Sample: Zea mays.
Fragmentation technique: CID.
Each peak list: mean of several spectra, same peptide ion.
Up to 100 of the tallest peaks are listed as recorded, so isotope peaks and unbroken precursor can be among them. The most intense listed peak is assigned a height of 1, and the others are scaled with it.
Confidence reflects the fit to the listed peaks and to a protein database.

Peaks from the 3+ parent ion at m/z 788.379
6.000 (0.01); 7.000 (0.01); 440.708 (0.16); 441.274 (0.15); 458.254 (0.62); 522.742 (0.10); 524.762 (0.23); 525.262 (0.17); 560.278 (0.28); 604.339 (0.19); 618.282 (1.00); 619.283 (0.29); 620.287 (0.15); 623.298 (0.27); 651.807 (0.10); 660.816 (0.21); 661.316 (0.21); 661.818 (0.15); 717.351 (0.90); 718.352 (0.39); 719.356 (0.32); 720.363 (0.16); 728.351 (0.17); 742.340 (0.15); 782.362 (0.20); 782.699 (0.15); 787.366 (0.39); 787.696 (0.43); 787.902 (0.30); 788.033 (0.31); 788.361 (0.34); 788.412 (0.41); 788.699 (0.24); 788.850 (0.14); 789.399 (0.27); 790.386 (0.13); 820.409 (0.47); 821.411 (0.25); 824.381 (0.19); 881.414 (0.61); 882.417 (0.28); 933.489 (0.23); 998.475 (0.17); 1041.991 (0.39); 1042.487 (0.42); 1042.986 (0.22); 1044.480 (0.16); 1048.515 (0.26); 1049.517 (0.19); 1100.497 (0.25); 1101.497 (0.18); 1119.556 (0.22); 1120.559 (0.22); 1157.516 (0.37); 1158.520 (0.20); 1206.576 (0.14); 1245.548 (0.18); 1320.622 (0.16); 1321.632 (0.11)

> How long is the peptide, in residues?
It has 22 residues.

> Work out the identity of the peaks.
458.25: y4, 618.28: y5, 717.35: y6, 440.71: y7 2+, 1100.50: y9, 1157.52: y10, 441.27: b5, 604.34: b6, 820.41: b8, 933.49: b9, 1048.52: b10, 524.76: b10 2+, 1119.56: b11, 560.28: b11 2+, 1206.58: b12, 1320.62: b14, 660.82: b14 2+, 742.34: b15 2+, 623.30: b13-H2O 2+, 651.81: b14-H2O 2+, 782.36: prec-H2O 3+, 788.36: prec 3+, 525.26: b10 2+ isotope, 619.28: y5 isotope, 620.29: y5 2nd isotope, 661.32: b14 2+ isotope, 661.82: b14 2+ 2nd isotope, 718.35: y6 isotope, 719.36: y6 2nd isotope, 720.36: y6 3rd isotope, 782.70: prec-H2O 3+ isotope, 788.70: prec 3+ isotope, 821.41: b8 isotope, 1049.52: b10 isotope, 1101.50: y9 isotope, 1120.56: b11 isotope, 1158.52: y10 isotope, 1321.63: b14 isotope

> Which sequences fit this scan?
KAGALYDTIDASGGYYVC(cam)PVDK [99%]